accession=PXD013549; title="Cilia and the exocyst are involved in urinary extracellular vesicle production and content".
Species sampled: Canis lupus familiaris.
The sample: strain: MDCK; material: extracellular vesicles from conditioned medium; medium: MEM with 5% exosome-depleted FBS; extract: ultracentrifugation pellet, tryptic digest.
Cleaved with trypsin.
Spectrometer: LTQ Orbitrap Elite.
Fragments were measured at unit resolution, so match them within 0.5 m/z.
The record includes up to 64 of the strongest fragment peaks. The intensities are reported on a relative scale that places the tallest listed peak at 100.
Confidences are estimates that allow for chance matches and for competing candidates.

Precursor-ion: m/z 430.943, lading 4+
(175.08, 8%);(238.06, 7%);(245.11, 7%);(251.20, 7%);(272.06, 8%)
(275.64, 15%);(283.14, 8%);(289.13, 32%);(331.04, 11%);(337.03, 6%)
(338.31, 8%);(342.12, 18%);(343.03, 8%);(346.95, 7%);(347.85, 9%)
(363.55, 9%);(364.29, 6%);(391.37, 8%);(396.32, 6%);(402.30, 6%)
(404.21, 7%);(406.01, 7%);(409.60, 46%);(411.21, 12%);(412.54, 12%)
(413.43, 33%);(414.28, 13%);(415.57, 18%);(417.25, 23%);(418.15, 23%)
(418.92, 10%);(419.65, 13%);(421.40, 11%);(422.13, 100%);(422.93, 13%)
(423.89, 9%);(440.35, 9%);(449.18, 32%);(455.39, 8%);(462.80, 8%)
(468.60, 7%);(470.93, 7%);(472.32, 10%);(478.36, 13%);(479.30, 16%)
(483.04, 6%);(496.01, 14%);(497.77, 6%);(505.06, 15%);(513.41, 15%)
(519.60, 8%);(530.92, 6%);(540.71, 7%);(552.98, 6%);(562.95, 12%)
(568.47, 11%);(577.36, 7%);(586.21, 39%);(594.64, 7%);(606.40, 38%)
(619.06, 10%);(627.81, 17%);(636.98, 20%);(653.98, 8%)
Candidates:
1. FDRGTLHDDNTC[Carbamidomethyl]NR 0.99
Molecular formula: C68H105N25O26S
Theoretical neutral mass: 1719.7383 Da
Explained intensity: 15%
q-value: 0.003
Neutral mass: 1719.743 Da
Residues the ladder does not order: F1-N10
Assigned peaks:
ion	m/z
y1	175.08
b2-H2O	245.11
y2	289.13
y3	449.18
b10^2+	586.21
b11^2+	636.98